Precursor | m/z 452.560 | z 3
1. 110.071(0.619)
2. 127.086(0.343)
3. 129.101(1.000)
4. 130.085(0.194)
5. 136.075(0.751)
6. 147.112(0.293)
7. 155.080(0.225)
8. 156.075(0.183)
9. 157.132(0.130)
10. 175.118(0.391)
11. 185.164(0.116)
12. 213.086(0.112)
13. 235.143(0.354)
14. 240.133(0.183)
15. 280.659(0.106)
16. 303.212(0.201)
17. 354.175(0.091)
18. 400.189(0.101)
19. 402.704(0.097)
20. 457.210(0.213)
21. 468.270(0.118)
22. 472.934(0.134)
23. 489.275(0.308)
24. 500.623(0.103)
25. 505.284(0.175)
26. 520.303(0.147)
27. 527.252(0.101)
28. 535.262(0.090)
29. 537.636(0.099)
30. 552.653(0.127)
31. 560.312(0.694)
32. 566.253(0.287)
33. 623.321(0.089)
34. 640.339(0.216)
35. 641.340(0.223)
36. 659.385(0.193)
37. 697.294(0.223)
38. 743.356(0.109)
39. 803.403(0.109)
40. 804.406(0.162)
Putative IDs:
1) [Glu->pyro-Glu]-EKNPDMVAGEKR | doubtful
Labelled peaks:
y1 175.118
b2 240.133
y5++ 280.659
y2 303.212
b3 354.175
y4 489.275
y5 560.312
b5 566.253
y6 659.385
b6 697.294

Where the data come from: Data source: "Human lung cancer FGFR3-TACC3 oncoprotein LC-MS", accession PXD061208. Sample: Homo sapiens. Sample details: strain: A549; material: cell lysate immunoprecipitate; extract: anti-FLAG immunoprecipitation. Digest: trypsin. Acquired on Orbitrap Exploris 480 with HCD.